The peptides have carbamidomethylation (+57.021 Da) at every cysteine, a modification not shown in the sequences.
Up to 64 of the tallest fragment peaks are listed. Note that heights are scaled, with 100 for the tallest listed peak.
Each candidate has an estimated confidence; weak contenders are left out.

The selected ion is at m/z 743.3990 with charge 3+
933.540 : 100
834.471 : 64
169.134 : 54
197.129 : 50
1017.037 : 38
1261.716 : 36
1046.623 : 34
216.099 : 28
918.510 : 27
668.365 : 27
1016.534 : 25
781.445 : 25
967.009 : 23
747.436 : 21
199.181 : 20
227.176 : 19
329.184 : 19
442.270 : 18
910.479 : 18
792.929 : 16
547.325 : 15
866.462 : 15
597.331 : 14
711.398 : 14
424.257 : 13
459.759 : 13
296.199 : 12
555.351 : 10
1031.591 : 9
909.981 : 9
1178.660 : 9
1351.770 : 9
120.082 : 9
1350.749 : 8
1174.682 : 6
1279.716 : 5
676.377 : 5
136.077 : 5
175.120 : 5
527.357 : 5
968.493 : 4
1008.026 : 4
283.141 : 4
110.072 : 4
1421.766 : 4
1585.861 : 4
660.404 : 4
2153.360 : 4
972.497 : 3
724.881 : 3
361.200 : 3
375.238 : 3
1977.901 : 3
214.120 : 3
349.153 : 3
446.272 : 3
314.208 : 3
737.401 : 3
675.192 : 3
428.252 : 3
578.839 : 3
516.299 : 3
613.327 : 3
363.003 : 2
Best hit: PVVNSFYAATFLHLAHVWR (0.99)
Molecular formula: C108H154N28O24
Calculated mass: 2227.1691 Da
Precursor error: +2.7 ppm
Share of listed intensity explained: 49%
Bond coverage: 16 of 18
Protein match: ELMO domain-containing protein 3 (ELMOD3, Q96FG2)
Location: 282-300
Taxon: Homo sapiens
Neutral mass: 2227.175 Da
Order taken from the database: P1-V2, H16-V17
Peak annotations:
imm H 110.072
imm F 120.082
imm Y 136.077
a2 169.134
y1 175.120
b2 197.129
internal-VN 214.120
b3 296.199
internal-NSF 349.153
y2 361.200
y7++ 459.759
y8++ 516.299
y4 597.331
y5 668.365
y12++ 711.398
prec-H2O+++ 737.401
y6 781.445
y13++ 792.929
y14++ 866.462
y15++ 909.981
y15++ M+1 910.479
y7 918.510
y16++ 967.009
y17-NH3++ 1008.026
y17++ 1016.534
y17++ M+1 1017.037
y8 1031.591
y9 1178.660
y10 1279.716
y11 1350.749

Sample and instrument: Species: Homo sapiens. Fragmentation was done with HCD.